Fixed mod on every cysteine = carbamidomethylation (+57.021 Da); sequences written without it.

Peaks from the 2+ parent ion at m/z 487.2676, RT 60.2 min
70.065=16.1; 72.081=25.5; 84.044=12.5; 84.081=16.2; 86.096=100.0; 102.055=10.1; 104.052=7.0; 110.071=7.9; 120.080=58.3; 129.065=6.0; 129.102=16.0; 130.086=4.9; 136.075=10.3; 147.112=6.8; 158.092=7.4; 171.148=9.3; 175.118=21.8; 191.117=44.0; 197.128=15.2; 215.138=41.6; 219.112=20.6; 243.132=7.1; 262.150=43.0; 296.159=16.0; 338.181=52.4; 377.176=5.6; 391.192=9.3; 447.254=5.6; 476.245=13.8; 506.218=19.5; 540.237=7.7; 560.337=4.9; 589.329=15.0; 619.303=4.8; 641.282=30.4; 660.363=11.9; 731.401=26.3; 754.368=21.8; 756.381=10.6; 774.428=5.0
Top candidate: EIAAIVDSR
Confidence: confident
PTMs: none
Molecular formula: C41H72N12O15
Error: -3.5 ppm
Bond coverage: 7 of 8
Protein: TSPAN18 (MEDL_21628, A0A8S3RHJ7)
Position in protein: 102-110
Organism: Mytilus edulis
Precursor neutral mass: 972.521 Da
Order taken from the database: E1-I2
Peak labels: {"86.096": "imm. L/I", "262.150": "y2", "215.138": "a2", "731.401": "y7", "72.081": "imm. V", "175.118": "y1", "296.159": "b3-H2O", "589.329": "y5", "476.245": "y4", "84.044": "imm. E-H2O", "660.363": "y6", "102.055": "a1", "158.092": "y1-NH3", "243.132": "b2", "377.176": "y3"}
Apparently also in the isolation window: IRELEDSLDSER, charge 3, m/z 487.91; its peaks: y3 391.192, y4 506.218, y5 619.303, b6 756.381

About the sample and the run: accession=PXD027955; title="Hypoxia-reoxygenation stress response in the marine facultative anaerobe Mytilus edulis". Sampled organism(s): Mytilus edulis. The sample: material: digestive gland mitochondria; extract: phosphoprotein enrichment; treatment: hypoxia-reoxygenation (10 min anoxia, 15 min reoxygenation). Protease for the digest: trypsin. Run on Q Exactive.